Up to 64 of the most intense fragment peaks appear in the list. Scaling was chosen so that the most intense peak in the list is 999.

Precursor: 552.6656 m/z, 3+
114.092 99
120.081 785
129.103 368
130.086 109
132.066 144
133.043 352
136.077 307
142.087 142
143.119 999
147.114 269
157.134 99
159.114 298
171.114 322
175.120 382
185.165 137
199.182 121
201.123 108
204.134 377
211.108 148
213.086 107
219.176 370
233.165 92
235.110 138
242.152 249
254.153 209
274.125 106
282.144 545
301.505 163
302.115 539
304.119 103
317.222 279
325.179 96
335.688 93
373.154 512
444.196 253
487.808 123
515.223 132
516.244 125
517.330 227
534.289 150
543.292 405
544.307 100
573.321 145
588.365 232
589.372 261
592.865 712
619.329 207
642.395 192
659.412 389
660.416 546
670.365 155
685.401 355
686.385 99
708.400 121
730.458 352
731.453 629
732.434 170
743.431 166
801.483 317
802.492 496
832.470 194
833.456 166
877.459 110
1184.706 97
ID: GLAMVPLK[+14.0157]FPVGLGSR
Estimated probability: 40%
Competing matches: nothing close
Precursor neutral mass: 1654.975 Da
Peak annotations:
  120.081 F immonium
  143.119 a2
  171.114 b2
  175.120 y1
  242.152 b3
  254.153 internal PVG
  592.865 y11++
  642.395 y12++
  685.401 y7
  732.434 b15-H2O++
  743.431 y14++
  832.470 y8
  1184.706 y11

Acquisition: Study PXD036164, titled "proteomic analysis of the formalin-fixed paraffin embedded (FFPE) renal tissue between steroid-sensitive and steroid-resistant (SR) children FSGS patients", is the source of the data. Sample from Homo sapiens. FFPE sections deparaffinized (xylene, ethanol series), lysed/reduced/alkylated at 99°C, trypsin digested, C18 desalted; EASY-nLC 1200 C18 75 min gradient on Q Exactive HF-X, DDA, HCD. Recorded for this sample: material: kidney biopsy, formalin-fixed paraffin-embedded; clinical group: focal segmental glomerulosclerosis (children). Digested with trypsin. Fragmentation was carried out by HCD.